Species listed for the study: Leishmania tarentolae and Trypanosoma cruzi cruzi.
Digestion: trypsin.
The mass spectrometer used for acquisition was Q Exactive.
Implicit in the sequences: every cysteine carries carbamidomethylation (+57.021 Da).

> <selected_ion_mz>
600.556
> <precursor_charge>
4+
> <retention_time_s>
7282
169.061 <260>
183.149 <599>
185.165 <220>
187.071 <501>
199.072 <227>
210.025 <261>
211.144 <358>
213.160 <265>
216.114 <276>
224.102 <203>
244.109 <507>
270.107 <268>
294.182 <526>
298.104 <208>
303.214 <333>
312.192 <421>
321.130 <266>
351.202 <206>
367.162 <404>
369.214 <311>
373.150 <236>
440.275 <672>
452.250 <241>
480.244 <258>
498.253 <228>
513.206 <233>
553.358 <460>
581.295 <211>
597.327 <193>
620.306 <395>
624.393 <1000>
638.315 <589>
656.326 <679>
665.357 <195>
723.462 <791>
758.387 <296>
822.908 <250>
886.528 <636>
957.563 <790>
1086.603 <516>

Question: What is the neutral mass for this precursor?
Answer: 2398.195 Da, calculated as (m/z − 1.00728) × 4.

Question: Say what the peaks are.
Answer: {"169.06": "internal EG-H2O", "183.15": "internal PL-CO", "187.07": "internal EG", "199.07": "b2-H2O", "211.14": "internal PL", "216.11": "internal GW-CO", "244.11": "internal GW", "270.11": "b3-H2O", "294.18": "internal PLT-H2O", "303.21": "y2", "312.19": "internal PLT", "367.16": "b4-H2O", "369.21": "internal SAPL", "373.15": "internal EGW", "440.28": "y3", "480.24": "b5-H2O", "498.25": "b5", "553.36": "y4", "581.30": "b6-H2O", "597.33": "internal PLTGVE", "624.39": "y5", "638.32": "b7-H2O", "656.33": "b7", "665.36": "y11++", "723.46": "y6", "758.39": "y13++", "822.91": "y14++", "886.53": "y7", "957.56": "y8", "1086.60": "y9"}

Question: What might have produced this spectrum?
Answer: ESAPLTGVEGEGWEAYVALHRK
ID confidence: high, 99%
Could also be: n/a

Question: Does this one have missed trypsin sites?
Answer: The chain stayed uncut after R21, which makes 1.